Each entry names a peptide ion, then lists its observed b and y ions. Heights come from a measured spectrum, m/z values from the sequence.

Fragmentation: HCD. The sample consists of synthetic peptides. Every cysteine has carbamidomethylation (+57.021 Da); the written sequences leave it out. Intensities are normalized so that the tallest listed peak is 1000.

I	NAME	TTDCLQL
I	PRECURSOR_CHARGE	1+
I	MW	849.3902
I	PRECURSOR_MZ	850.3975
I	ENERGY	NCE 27
ProductMz RA label
203.103 180 b(2)+
260.160 360 y(2)+
318.130 280 b(3)+
373.245 160 y(3)+
478.160 1000 b(4)+
533.275 130 y(4)+
591.244 880 b(5)+
648.302 50 y(5)+
719.303 440 b(6)+

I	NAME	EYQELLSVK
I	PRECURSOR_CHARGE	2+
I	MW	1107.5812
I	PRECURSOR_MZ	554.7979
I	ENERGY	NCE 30
ProductMz RA label
147.113 400 y(1)+
246.181 190 y(2)+
293.113 100 b(2)+
333.213 990 y(3)+
408.745 70 y(7)++
421.172 30 b(3)+
446.297 680 y(4)+
490.277 50 y(8)++
550.214 20 b(4)+
559.381 630 y(5)+
688.424 1000 y(6)+
816.483 700 y(7)+
979.546 30 y(8)+

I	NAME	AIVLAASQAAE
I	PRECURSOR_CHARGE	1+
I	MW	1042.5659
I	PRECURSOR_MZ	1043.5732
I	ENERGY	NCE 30
ProductMz RA label
148.060 70 y(1)+
185.128 270 b(2)+
219.098 30 y(2)+
284.197 1000 b(3)+
290.135 40 y(3)+
397.281 540 b(4)+
418.193 50 y(4)+
468.318 740 b(5)+
505.225 60 y(5)+
539.355 510 b(6)+
626.387 190 b(7)+
647.299 40 y(7)+
754.446 90 b(8)+
825.483 260 b(9)+

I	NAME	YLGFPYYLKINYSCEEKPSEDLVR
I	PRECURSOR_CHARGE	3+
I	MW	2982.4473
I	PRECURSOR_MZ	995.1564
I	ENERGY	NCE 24
ProductMz RA label
277.155 500 b(2)+
334.176 750 b(3)+
481.245 500 b(4)+
815.426 750 y(7)+
1252.112 1000 y(20)++
1355.641 250 b(22)++

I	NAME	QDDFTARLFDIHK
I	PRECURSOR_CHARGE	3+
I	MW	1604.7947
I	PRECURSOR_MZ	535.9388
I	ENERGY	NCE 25
ProductMz RA label
147.113 110 y(1)+
244.093 60 b(2)+
284.172 50 y(2)+
330.179 30 y(5)++
359.120 10 b(3)+
397.256 200 y(3)+
464.772 80 y(7)++
500.290 400 y(8)++
512.283 90 y(4)+
550.814 1000 y(9)++
605.280 40 b(10)++
624.348 250 y(10)++
659.351 80 y(5)+
681.862 370 y(11)++
730.352 100 b(12)++
739.375 280 y(12)++
772.435 30 y(6)+

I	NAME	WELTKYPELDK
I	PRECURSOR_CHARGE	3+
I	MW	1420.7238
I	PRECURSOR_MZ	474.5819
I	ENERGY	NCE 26
ProductMz RA label
147.113 114 y(1)+
262.140 71 y(2)+
301.163 500 y(5)++
316.129 300 b(2)+
375.224 143 y(3)+
382.695 186 y(6)++
429.213 29 b(3)+
446.742 157 y(7)++
497.266 300 y(8)++
504.266 86 y(4)+
530.261 29 b(4)+
553.808 1000 y(9)++
601.319 1000 y(5)+
618.330 843 y(10)++
658.356 14 b(5)+
764.383 400 y(6)+
821.419 29 b(6)+
892.477 114 y(7)+
993.525 71 y(8)+